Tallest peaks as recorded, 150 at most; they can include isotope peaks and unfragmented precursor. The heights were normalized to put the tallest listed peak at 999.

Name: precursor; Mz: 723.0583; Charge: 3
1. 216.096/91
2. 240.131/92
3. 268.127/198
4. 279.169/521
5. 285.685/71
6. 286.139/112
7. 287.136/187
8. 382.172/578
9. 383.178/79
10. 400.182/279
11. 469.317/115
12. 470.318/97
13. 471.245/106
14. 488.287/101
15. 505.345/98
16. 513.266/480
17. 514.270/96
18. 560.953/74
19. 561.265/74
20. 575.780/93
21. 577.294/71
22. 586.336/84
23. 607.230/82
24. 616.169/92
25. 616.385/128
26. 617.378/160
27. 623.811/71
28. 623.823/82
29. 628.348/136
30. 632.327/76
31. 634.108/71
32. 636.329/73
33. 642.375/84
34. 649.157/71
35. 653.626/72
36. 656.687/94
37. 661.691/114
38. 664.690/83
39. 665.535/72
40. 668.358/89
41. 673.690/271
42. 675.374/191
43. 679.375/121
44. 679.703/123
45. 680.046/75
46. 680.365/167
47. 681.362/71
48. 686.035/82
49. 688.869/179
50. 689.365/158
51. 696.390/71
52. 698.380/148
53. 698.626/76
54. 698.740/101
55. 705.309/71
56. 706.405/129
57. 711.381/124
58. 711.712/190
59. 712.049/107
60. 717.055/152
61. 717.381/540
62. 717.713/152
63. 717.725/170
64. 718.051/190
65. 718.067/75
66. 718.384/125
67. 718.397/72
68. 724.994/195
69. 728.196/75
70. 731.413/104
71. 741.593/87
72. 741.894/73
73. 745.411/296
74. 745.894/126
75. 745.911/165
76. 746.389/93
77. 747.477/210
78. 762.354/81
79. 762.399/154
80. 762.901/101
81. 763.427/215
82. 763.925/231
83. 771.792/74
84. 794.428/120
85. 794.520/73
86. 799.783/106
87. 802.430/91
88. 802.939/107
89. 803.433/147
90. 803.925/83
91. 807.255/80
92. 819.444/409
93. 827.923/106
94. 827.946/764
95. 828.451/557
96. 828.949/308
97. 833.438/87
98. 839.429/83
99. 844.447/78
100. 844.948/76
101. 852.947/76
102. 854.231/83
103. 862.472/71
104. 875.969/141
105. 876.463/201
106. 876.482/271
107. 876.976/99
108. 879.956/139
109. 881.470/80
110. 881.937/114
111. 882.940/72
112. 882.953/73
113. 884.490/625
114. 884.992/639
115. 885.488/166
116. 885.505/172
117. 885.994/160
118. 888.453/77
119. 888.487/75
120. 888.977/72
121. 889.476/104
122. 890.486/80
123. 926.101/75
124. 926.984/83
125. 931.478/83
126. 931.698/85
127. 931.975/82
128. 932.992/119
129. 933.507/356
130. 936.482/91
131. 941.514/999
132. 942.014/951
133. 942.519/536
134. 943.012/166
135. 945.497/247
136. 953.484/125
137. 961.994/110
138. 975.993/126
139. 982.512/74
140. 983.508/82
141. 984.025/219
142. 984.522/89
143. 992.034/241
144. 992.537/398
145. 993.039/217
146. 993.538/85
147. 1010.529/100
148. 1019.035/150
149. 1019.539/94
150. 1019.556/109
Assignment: (+42.01)-AATNLENQLHSAQKNLLFL (99%)
Modified residues: acetylation on the N-terminus
Elemental formula: C96H155N27O30
Calculated mass: 2166.1433 Da
Mass error: +4.5 ppm
Share of listed intensity explained: 51%
Protein: Coiled-coil domain-containing protein 92 (Ccdc92, Q8VDN4)
Identified fragments: 216.096 internal TN, 268.127 b3-H2O, 279.169 y2, 286.139 b3, 287.136 internal ATN, 382.172 b4-H2O, 383.178 b4-H2O M+1, 400.182 b4, 488.287 internal NLLF, 513.266 b5, 514.270 b5 M+1, 642.375 y11++, 661.691 y17+++, 706.405 y12++, 717.055 precursor-H2O+++, 717.381 precursor-NH3+++, 717.713 precursor-NH3+++ M+1, 718.051 precursor-NH3+++ M+2, 718.384 precursor-NH3+++ M+3, 747.477 y6, 763.427 y13++, 763.925 y13++ M+1, 827.946 y14++, 828.451 y14++ M+1, 828.949 y14++ M+2, 875.969 y15-NH3++, 876.463 y15-NH3++ M+1, 884.490 y15++, 884.992 y15++ M+1, 885.488 y15++ M+2, 885.994 y15++ M+3, 888.453 b16++, 932.992 y16-NH3++, 936.482 b17-NH3++, 941.514 y16++, 942.014 y16++ M+1, 942.519 y16++ M+2, 943.012 y16++ M+3, 992.034 y17++, 992.537 y17++ M+1, 993.039 y17++ M+2, 993.538 y17++ M+3, 1019.035 y18-NH3++, 1019.539 y18-NH3++ M+1

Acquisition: Sample organism: Mus musculus. Conditions of this sample: material: cerebellum; extract: endogenous peptide extract. The peptides were not produced by a protease digestion step. Acquisition was done on timsTOF HT.